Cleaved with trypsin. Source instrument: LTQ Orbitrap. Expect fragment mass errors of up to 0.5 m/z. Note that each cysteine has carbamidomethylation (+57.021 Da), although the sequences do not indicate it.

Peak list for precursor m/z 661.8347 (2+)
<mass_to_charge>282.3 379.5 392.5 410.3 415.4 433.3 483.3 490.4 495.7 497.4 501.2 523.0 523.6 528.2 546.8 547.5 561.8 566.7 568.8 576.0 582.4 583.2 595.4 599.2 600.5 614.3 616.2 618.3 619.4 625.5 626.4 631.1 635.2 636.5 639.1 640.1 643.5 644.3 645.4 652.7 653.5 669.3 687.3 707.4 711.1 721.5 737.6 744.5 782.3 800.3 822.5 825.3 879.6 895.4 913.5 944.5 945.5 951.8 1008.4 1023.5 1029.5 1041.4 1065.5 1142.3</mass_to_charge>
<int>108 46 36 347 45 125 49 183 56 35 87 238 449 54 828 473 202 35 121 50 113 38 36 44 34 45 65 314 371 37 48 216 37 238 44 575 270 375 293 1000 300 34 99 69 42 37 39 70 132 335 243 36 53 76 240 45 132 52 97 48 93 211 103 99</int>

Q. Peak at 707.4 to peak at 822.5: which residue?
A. The gap comes to 115.1. The residue that fits is aspartate (D), residue mass 115.0.

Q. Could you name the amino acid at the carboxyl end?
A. It is arginine (R).

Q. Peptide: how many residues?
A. The peptide is 13 residues long.

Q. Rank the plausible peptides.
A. ADAGGEDAILQTR[+6.0201]
Confidence: 99%

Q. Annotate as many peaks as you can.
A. 282.3 y2 | 410.3 y3 | 483.3 b6-H2O | 501.2 b6 | 523.6 y4 | 568.8 y11++ | 616.2 b7 | 626.4 y12++ | 636.5 y5 | 652.7 prec-H2O++ | 669.3 b8-H2O | 687.3 b8 | 707.4 y6 | 782.3 b9-H2O | 800.3 b9 | 822.5 y7 | 895.4 b10-H2O | 913.5 b10 | 1008.4 y9 | 1023.5 b11-H2O | 1041.4 b11 | 1065.5 y10

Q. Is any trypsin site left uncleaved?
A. No.

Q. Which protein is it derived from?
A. Ubiquitin-like-conjugating enzyme ATG3 (Atg3, Q9CPX6), residues 186 to 198.

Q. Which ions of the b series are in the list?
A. b6, b7, b8, b9, b10 and b11.

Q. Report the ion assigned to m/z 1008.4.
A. The signal at m/z 1008.4 is annotated y9: the last 9 residues (GEDAILQTR), charge 1+.